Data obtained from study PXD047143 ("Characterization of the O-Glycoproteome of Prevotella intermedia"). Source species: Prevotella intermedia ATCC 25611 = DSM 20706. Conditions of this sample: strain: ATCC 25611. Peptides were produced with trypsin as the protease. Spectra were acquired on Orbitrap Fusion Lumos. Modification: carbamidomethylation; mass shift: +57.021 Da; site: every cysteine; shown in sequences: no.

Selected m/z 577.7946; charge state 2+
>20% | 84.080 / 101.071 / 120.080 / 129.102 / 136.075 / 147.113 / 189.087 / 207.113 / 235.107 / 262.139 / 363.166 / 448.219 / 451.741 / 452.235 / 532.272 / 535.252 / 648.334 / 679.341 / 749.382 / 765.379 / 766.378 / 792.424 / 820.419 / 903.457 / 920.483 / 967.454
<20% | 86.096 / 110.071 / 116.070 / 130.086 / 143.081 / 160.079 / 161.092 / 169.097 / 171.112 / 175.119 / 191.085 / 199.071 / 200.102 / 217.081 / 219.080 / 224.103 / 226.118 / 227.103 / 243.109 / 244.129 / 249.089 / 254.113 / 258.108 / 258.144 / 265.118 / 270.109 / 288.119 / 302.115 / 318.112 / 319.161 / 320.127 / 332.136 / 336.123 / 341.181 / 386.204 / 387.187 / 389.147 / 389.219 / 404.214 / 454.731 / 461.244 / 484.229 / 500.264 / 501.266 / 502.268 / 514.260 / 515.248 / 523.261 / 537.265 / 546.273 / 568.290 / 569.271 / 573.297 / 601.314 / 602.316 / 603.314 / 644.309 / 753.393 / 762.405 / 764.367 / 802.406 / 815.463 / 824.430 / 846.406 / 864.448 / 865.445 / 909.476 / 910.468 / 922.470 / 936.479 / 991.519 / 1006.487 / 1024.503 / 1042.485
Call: YAQLFQQEK
Confidence in the match: 99%
Mods: none | Precursor error: -1.8 ppm | Explained intensity: 44% | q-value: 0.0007 | Order taken from the database: Q7-E8
Annotation: {"84.080": "Imm-K-17", "86.096": "Imm-L/I", "101.071": "Imm-Q", "120.080": "Imm-F", "129.102": "y1-18", "130.086": "y1-17", "136.075": "Imm-Y", "147.113": "y1", "207.113": "a2", "235.107": "b2", "258.144": "y2-18", "363.166": "b3", "386.204": "y3-18", "387.187": "y3-17", "389.219": "internal-QLF", "404.214": "y3", "451.741": "y7-18^2", "452.235": "y7-17^2", "514.260": "y4-18", "515.248": "y4-17", "532.272": "y4", "679.341": "y5", "792.424": "y6", "903.457": "y7-17", "920.483": "y7", "991.519": "y8"}
Likely interfering peptide: STM[+15.9949]ATLSWDK (2+, m/z 578.27): b2 189.087, y2 262.139, b3 336.123, y3 448.219, y4 535.252, y5 648.334, y6 749.382, y7 820.419, y8 967.454